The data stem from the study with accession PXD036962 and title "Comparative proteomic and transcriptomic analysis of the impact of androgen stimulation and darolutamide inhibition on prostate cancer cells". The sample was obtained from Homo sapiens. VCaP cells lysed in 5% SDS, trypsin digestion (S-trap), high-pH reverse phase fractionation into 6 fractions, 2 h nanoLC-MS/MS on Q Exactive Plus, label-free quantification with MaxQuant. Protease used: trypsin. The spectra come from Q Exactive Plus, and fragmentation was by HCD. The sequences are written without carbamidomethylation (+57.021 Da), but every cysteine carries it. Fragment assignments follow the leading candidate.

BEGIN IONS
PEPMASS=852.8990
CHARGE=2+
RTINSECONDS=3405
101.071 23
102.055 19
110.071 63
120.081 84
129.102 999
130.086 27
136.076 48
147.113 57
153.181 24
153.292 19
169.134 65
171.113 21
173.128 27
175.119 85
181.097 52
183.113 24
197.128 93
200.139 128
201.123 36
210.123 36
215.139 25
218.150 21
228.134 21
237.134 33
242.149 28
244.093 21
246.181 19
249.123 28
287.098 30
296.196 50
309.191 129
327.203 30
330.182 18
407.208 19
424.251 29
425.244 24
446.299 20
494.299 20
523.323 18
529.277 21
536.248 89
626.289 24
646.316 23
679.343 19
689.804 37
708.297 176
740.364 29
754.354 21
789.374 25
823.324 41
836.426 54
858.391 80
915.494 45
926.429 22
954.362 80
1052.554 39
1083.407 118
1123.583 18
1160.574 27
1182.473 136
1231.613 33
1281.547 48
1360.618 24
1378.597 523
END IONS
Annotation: 175.119 = y1, 407.208 = y3, 536.248 = y4, 708.297 = y6, 823.324 = y7, 954.362 = y8, 1083.407 = y9, 1182.473 = y10, 1281.547 = y11, 1378.597 = y12, 689.804 = y12^2, 171.113 = b2, 327.203 = b3, 424.251 = b4, 523.323 = b5, 309.191 = b3-H2O, 296.196 = internal PVV, 102.055 = immonium E
ID: VAK[Formyl]PVVEMDGDEMTR
Confidence: 0.45
Alternative assignments: [Formyl]-VAKPVVEMDGDEMTR [0.45]
Positional isomers that this scan does not fully resolve.
Source protein: Isocitrate dehydrogenase [NADP], mitochondrial (IDH2, P48735); Measured neutral mass: 1703.783 Da